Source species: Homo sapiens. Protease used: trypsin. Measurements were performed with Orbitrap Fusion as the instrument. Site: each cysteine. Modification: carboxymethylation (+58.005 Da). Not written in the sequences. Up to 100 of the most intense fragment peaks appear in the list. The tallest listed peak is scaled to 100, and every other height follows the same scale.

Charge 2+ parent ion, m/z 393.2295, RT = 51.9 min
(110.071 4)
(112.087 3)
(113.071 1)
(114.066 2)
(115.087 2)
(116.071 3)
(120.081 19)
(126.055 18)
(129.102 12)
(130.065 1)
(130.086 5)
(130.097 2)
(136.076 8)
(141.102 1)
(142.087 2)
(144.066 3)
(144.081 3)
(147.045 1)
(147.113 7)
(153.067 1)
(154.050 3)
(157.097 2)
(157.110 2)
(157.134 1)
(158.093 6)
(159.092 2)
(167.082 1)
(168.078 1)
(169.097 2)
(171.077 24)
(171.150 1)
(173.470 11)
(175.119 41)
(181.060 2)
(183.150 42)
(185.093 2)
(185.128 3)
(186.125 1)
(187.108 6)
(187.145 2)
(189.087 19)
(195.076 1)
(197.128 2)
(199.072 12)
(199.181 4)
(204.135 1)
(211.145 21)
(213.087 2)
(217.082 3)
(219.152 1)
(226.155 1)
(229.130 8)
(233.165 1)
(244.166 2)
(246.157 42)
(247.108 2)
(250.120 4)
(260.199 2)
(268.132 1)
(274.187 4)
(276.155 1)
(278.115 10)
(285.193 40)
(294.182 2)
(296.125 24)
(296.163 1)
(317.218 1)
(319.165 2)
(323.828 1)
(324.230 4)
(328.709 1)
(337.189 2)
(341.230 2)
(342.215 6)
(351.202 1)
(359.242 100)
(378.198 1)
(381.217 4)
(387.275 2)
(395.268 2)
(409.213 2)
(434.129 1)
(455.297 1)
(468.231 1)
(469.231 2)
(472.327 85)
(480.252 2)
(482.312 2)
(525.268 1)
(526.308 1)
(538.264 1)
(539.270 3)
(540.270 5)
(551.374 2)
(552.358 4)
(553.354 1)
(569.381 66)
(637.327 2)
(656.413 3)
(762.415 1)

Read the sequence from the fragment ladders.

The precursor, m/z 393.2295 with charge state 2+, has neutral mass 784.444 Da.

In the y series, reading runs from the C-terminus and begins at water plus a proton (19.018):
y1 175.119: +156.101 = R
y2 246.157: +71.038 = A
y3 359.242: +113.085 = L/I
y4 472.327: +113.085 = L/I
y5 569.381: +97.054 = P
y6 656.413: +87.032 = S
What remains between the final y ion and the whole peptide (MH+)? 129.04 = E

ESPLLAR is the matched peptide, and its calculated mass is 784.444 Da. Note that the steps do not separate L from I.

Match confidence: confident
Marked peaks:
- 112.087: imm. R-NH3
- 157.097: internal SP-CO
- 157.110: y(1)-H2O
- 157.134: internal LA-CO
- 158.093: y(1)-NH3
- 167.082: internal SP-H2O
- 175.119: y(1)
- 183.150: internal PL-CO
- 185.093: internal SP
- 185.128: internal LA
- 189.087: a(2)
- 199.072: b(2)-H2O
- 211.145: internal PL
- 217.082: b(2)
- 229.130: y(2)-NH3
- 246.157: y(2)
- 285.193: y(5)++
- 296.125: b(3)-H2O
- 324.230: internal PLL
- 328.709: y(6)++
- 341.230: y(3)-H2O
- 342.215: y(3)-NH3
- 359.242: y(3)
- 395.268: internal PLLA
- 409.213: b(4)-H2O
- 455.297: y(4)-NH3
- 472.327: y(4)
- 552.358: y(5)-NH3
- 569.381: y(5)
- 656.413: y(6)